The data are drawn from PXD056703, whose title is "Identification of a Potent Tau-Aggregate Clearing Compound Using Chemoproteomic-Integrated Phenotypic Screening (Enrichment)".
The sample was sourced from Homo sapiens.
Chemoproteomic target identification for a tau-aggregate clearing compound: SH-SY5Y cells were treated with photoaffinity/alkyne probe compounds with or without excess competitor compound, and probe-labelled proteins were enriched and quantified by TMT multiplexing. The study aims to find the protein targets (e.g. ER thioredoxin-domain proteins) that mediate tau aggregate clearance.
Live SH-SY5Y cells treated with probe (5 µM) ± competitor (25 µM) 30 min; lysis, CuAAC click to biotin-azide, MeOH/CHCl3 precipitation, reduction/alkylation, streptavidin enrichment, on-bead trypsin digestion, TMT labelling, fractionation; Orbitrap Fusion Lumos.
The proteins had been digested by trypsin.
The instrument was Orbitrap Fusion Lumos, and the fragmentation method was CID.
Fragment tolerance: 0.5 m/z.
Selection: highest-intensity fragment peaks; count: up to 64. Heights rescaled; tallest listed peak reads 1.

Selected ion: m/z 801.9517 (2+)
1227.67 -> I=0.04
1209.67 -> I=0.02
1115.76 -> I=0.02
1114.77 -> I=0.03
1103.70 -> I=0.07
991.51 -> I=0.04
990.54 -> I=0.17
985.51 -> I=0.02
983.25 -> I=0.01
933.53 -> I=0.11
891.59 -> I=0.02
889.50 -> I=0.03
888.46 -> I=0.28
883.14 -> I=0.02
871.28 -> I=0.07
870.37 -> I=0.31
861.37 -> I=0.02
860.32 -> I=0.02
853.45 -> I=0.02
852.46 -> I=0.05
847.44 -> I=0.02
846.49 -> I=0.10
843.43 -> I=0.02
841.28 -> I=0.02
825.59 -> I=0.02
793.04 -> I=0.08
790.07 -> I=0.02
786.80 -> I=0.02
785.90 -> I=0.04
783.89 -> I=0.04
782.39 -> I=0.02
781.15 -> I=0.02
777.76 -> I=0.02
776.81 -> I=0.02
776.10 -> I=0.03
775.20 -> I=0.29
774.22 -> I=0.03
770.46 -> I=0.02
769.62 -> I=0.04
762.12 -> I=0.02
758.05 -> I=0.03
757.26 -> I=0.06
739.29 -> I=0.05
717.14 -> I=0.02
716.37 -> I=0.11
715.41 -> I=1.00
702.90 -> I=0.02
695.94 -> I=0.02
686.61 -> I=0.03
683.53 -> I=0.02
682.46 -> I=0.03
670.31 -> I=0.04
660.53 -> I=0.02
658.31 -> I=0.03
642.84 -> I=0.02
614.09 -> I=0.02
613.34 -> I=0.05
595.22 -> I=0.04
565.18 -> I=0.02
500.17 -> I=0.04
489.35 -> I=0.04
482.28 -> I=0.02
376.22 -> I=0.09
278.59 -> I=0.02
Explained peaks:
- y1, 376.22
- y2, 489.35
- y4, 715.41
- y5, 846.49
- y6, 933.53
- y7, 990.54
- y8, 1103.70
- b5, 500.17
- b6, 613.34
- b7, 670.31
- b8, 757.26
- b9, 888.46
- b10, 985.51
- b12, 1227.67
- b5-H2O, 482.28
- b8-H2O, 739.29
- b9-H2O, 870.37
- b12-H2O, 1209.67
- precursor-H2O++, 793.04
- y4 13C, 716.37
- y5 13C, 847.44
- b9-H2O 13C, 871.28
- b9 13C, 889.50
- y7 13C, 991.51
Top candidate: VIASELGSMPELK[+229.1629]
Chance of being right: 99%
Next best: none in contention
Elemental formula: C68[13C]4H124N15[15N]O22S | Precursor mass error: -0.8 ppm | Intensity explained: 70% | Bonds covered: 8 of 12 | Protein's organism: Homo sapiens | Precursor neutral mass: 1601.889 Da